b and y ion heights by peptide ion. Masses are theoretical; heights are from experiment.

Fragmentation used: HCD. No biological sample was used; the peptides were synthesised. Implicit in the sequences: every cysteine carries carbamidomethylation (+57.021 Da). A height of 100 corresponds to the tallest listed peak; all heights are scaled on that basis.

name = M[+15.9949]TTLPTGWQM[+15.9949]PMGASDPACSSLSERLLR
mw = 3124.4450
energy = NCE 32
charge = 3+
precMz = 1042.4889
"m/z","intensité","attribution"
"175.119","18","y1"
"249.090","63","b2"
"288.203","2","y2"
"350.138","23","b3"
"401.287","3","y3"
"463.222","5","b4"
"610.824","3","y10²⁺"
"694.869","100","y12²⁺"
"795.899","3","y14²⁺"
"831.417","4","y15²⁺"
"859.928","9","y16²⁺"
"925.448","4","y17²⁺"
"973.975","40","y18²⁺"
"1047.492","9","y19²⁺"
"1111.522","5","y20²⁺"
"1204.561","5","y21²⁺"
"1276.570","10","b11"
"1332.122","38","y24²⁺"
"1388.731","58","y12"

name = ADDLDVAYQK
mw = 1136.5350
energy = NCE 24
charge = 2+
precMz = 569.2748
"m/z","intensité","attribution"
"147.113","25","y1"
"187.071","41","b2"
"275.171","10","y2"
"302.098","67","b3"
"415.182","14","b4"
"438.235","25","y3"
"476.243","6","y8²⁺"
"509.272","48","y4"
"530.209","20","b5"
"533.756","6","y9²⁺"
"608.340","37","y5"
"629.278","17","b6"
"700.315","6","b7"
"723.367","100","y6"
"836.451","20","y7"
"863.378","5","b8"
"951.478","44","y8"
"1066.505","8","y9"

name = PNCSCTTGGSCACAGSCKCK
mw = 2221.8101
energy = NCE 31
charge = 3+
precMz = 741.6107
"m/z","intensité","attribution"
"147.113","18","y1"
"212.103","77","b2"
"307.143","41","y2"
"370.165","10","y6²⁺"
"372.134","47","b3"
"405.683","16","y7²⁺"
"435.238","9","y3"
"459.166","26","b4"
"485.699","34","y8²⁺"
"521.217","32","y9²⁺"
"595.269","16","y4"
"601.233","19","y10²⁺"
"619.196","18","b5"
"644.749","24","y11²⁺"
"673.259","19","y12²⁺"
"682.301","20","y5"
"701.770","59","y13²⁺"
"739.323","100","y6"
"752.294","53","y14²⁺"
"802.818","54","y15²⁺"
"810.360","80","y7"
"821.292","11","b7"
"878.313","11","b8"
"882.833","50","y16²⁺"
"926.349","80","y17²⁺"
"935.335","13","b9"
"970.390","81","y8"
"1006.365","72","y18²⁺"
"1022.367","17","b10"
"1041.427","42","y9"
"1063.386","50","y19²⁺"
"1201.458","19","y10"
"1253.434","11","b12"
"1402.533","16","y13"

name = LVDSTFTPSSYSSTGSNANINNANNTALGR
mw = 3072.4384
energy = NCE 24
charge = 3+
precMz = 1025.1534
"m/z","intensité","attribution"
"175.119","6","y1"
"213.160","7","b2"
"232.140","54","y2"
"328.187","6","b3"
"345.224","27","y3"
"416.262","23","y4"
"516.266","4","b5"
"517.309","15","y5"
"579.305","4","y11²⁺"
"631.352","18","y6"
"636.326","5","y12²⁺"
"663.335","19","b6"
"745.395","28","y7"
"764.383","52","b7"
"800.893","3","y16²⁺"
"816.432","35","y8"
"894.933","11","y18²⁺"
"930.475","32","y9"
"938.449","4","y19²⁺"
"1044.518","100","y10"
"1155.539","93","y23²⁺"
"1157.602","30","y11"
"1198.563","6","b11"
"1206.063","18","y24²⁺"
"1271.645","31","y12"
"1342.682","14","y13"

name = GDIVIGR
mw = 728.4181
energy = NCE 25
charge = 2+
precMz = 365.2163
"m/z","intensité","attribution"
"173.056","8","b2"
"175.119","7","y1"
"222.650","1","y4²⁺"
"232.140","17","y2"
"279.192","6","y5²⁺"
"286.140","24","b3"
"345.224","83","y3"
"385.208","5","b4"
"444.293","100","y4"
"557.377","23","y5"

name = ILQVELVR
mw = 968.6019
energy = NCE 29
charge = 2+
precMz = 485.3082
"m/z","intensité","attribution"
"175.119","11","y1"
"227.175","31","b2"
"258.661","1","y4²⁺"
"274.187","9","y2"
"308.195","1","y5²⁺"
"355.234","15","b3"
"372.224","8","y6²⁺"
"387.271","11","y3"
"428.766","8","y7²⁺"
"454.302","1","b4"
"516.314","29","y4"
"583.345","1","b5"
"615.382","59","y5"
"696.429","1","b6"
"743.441","100","y6"
"856.525","19","y7"

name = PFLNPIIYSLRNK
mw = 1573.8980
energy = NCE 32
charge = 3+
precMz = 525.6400
"m/z","intensité","attribution"
"147.113","23","y1"
"245.128","38","b2"
"261.156","13","y2"
"309.190","9","y5²⁺"
"358.213","10","b3"
"390.722","15","y6²⁺"
"472.255","100","b4"
"552.332","40","y9²⁺"
"569.308","45","b5"
"609.354","27","y10²⁺"
"617.373","36","y5"
"665.896","26","y11²⁺"
"682.392","27","b6"
"739.430","27","y12²⁺"
"780.436","94","y6"
"795.476","8","b7"
"893.520","87","y7"
"1103.657","14","y9"

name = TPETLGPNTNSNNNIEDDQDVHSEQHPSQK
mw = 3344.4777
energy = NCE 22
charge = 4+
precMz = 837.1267
"m/z","intensité","attribution"
"199.108","1","b2"
"328.150","3","b3"
"429.198","5","b4"
"459.256","2","y4"
"539.257","1","y9²⁺"
"542.282","15","b5"
"588.791","4","y10²⁺"
"593.591","1","y15³⁺"
"599.304","8","b6"
"631.285","3","y16³⁺"
"646.305","1","y11²⁺"
"669.300","3","y17³⁺"
"707.314","6","y18³⁺"
"710.334","4","y12²⁺"
"745.328","8","y19³⁺"
"767.848","5","y13²⁺"
"774.339","11","y20³⁺"
"810.399","7","b8"
"812.353","5","y21³⁺"
"825.361","21","y14²⁺"
"846.036","4","y22³⁺"
"889.882","100","y15²⁺"
"911.447","6","b9"
"916.401","4","y24³⁺"
"935.408","13","y25³⁺"
"946.424","32","y16²⁺"
"963.084","1","b26³⁺"
"973.103","4","y26³⁺"
"995.435","1","b27³⁺"
"1003.446","18","y17²⁺"
"1025.490","5","b10"
"1060.467","13","y18²⁺"
"1112.522","3","b11"
"1117.489","10","y19²⁺"
"1161.005","9","y20²⁺"
"1218.026","4","y21²⁺"
"1226.565","3","b12"
"1340.608","1","b13"
"1454.651","2","b14"

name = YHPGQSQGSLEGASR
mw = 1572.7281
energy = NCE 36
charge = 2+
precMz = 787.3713
"m/z","intensité","attribution"
"301.130","81","b2"
"390.210","11","y4"
"637.310","14","y13²⁺"
"776.390","19","y8"
"904.448","7","y9"
"991.480","17","y10"
"1176.560","20","y12"
"1273.613","100","y13"

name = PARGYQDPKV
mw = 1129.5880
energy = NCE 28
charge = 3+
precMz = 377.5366
"m/z","intensité","attribution"
"118.086","11","y1"
"163.103","1","b3²⁺"
"169.097","2","b2"
"191.614","1","b4²⁺"
"246.181","28","y2"
"273.145","8","b5²⁺"
"325.198","3","b3"
"337.174","24","b6²⁺"
"343.234","68","y3"
"382.220","3","b4"
"394.688","100","b7²⁺"
"443.214","2","b8²⁺"
"458.261","1","y4"
"517.275","14","y9²⁺"
"545.283","22","b5"
"586.320","1","y5"
"673.342","17","b6"
"788.369","45","b7"
"806.404","1","y7"
"885.421","1","b8"

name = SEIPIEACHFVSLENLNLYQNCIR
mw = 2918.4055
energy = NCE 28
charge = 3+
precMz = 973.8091
"m/z","intensité","attribution"
"175.119","18","y1"
"217.082","3","b2"
"288.203","7","y2"
"330.166","11","b3"
"427.219","7","b4"
"448.234","11","y3"
"483.745","2","y7²⁺"
"519.240","2","b9²⁺"
"540.303","4","b5"
"540.766","3","y8²⁺"
"562.277","33","y4"
"592.774","2","b10²⁺"
"597.308","2","y9²⁺"
"642.308","10","b11²⁺"
"669.345","4","b6"
"685.824","4","b12²⁺"
"690.335","55","y5"
"740.383","2","b7"
"742.366","4","b13²⁺"
"806.887","6","b14²⁺"
"853.398","100","y6"
"863.909","17","b15²⁺"
"868.443","2","y14²⁺"
"900.413","2","b8"
"920.451","15","b16²⁺"
"966.483","40","y7"
"977.472","7","b17²⁺"
"1010.507","2","y16²⁺"
"1034.014","7","b18²⁺"
"1037.472","3","b9"
"1080.526","64","y8"
"1090.522","3","y17²⁺"
"1115.546","1","b19²⁺"
"1126.041","2","y18²⁺"
"1184.541","5","b10"
"1190.562","4","y19²⁺"
"1193.609","12","y9"
"1247.104","2","y20²⁺"
"1283.609","18","b11"
"1295.631","25","y21²⁺"
"1307.652","15","y10"
"1352.173","2","y22²⁺"
"1370.641","4","b12"
"1436.695","9","y11"
"1483.725","3","b13"
"1549.779","2","y12"
"1612.768","4","b14"
"1636.811","6","y13"
"1726.811","2","b15"

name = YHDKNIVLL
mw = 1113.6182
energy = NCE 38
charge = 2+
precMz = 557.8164
"m/z","intensité","attribution"
"132.102","30","y1"
"245.186","50","y2"
"301.130","100","b2"
"329.651","7","b5²⁺"
"386.193","18","b6²⁺"
"416.156","34","b3"
"435.727","3","b7²⁺"
"544.251","18","b4"
"658.294","48","b5"
"771.378","68","b6"
"870.447","31","b7"
"983.531","3","b8"

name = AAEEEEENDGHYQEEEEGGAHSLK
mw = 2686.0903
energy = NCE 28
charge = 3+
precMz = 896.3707
"m/z","intensité","attribution"
"143.081","63","b2"
"147.113","12","y1"
"272.124","44","b3"
"401.167","22","b4"
"530.209","24","b5"
"669.368","37","y7"
"798.410","19","y8"
"835.874","23","y15²⁺"
"893.387","27","y16²⁺"
"927.453","23","y9"
"950.409","47","y17²⁺"
"1014.930","57","y18²⁺"
"1056.496","25","y10"
"1079.451","100","y19²⁺"
"1143.973","68","y20²⁺"
"1208.494","87","y21²⁺"
"1273.015","25","y22²⁺"

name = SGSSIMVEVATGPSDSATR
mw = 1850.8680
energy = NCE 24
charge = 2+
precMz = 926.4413
"m/z","intensité","attribution"
"175.119","4","y1"
"319.125","4","b4"
"432.209","10","b5"
"434.236","9","y4"
"563.249","17","b6"
"662.318","16","b7"
"733.348","42","y7"
"790.369","86","y8"
"791.360","25","b8"
"854.415","3","y17²⁺"
"890.429","22","b9"
"891.417","82","y9"
"961.466","17","b10"
"962.454","100","y10"
"1061.522","48","y11"
"1062.514","18","b11"
"1190.565","85","y12"
"1289.633","55","y13"
"1420.674","55","y14"
"1533.758","3","y15"